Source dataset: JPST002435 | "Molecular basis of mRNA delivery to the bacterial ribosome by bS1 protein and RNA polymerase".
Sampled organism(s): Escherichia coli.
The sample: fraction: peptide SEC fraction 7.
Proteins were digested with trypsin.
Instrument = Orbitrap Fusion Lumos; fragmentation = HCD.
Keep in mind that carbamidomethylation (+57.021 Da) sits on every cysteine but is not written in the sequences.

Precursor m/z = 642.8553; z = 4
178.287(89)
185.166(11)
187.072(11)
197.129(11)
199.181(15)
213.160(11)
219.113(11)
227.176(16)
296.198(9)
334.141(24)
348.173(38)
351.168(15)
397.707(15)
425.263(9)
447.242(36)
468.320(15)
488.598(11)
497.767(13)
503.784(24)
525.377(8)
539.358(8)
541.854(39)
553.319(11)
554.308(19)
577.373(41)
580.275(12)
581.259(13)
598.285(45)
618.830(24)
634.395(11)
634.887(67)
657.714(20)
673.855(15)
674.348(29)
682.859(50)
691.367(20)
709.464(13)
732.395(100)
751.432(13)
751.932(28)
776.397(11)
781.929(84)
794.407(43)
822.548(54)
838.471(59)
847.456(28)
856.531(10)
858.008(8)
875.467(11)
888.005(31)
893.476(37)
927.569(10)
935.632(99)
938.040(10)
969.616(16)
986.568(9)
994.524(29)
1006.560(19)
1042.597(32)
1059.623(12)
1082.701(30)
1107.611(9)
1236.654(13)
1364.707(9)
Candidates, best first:
* QSDGPLPVVIVVQEIFGVHEHIR (confidence 99%)
PTMs: none
Calculated monoisotopic mass: 2567.3860 Da
Ions assigned:
VI-28 internal 185.166
PV internal 197.129
VI internal 213.160
PVV internal 296.198
y3 425.263
y12^3+ 488.598
y8^2+ 497.767
y4 554.308
b6-18 580.275
b6-17 581.259
b6 598.285
y10^2+ 618.830
y17^3+ 657.714
y11-18^2+ 673.855
y11^2+ 682.859
y5 691.367
y12^2+ 732.395
b8-18 776.397
y13^2+ 781.929
b8 794.407
y14^2+ 838.471
y7 847.456
b9-18 875.467
y15^2+ 888.005
b9 893.476
y8 994.524
b10 1006.560
y9 1107.611
y10 1236.654
y11 1364.707